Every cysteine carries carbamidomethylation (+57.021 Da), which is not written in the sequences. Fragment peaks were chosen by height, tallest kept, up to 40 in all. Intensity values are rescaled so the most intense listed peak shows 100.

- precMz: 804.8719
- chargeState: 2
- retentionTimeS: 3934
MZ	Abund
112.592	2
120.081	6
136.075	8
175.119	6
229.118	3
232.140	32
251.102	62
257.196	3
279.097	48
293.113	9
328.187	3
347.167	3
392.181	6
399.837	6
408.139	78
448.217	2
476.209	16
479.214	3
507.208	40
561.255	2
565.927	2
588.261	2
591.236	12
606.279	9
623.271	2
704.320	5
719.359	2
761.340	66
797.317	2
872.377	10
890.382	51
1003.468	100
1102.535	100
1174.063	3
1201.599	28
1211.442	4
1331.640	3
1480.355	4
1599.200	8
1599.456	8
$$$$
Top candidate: DYEVVIEGLDEDGR 99%
Molecular formula: C68H105N17O28 | Monoisotopic mass: 1607.7315 Da | Share of listed intensity explained: 92% | Cleavages seen: 12 of 13 | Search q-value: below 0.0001 | Residues whose order the peaks leave open: D1-Y2
Ion assignments:
  175.12 y1
  232.14 y2
  347.17 y3
  476.21 y4
  591.24 y5
  704.32 y6
  761.34 y7
  890.38 y8
  1003.47 y9
  1102.54 y10
  1201.60 y11
  279.10 b2
  408.14 b3
  507.21 b4
  606.28 b5
  719.36 b6
  872.38 y8-H2O
  588.26 b5-H2O
  251.10 a2
  479.21 a4
  229.12 int(EV)
  293.11 int(YE)
  328.19 int(EVV)
  392.18 int(YEV)
  136.08 imm. Y

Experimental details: Sample: Schistosoma mansoni. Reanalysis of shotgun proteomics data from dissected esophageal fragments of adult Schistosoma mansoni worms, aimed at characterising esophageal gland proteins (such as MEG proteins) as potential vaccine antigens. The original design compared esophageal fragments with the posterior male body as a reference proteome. Recorded for this sample: material: esophageal fragment of adult worm; time: adult, 45 days after mouse infection. The digestion used trypsin. Analysis was carried out on Q Exactive HF.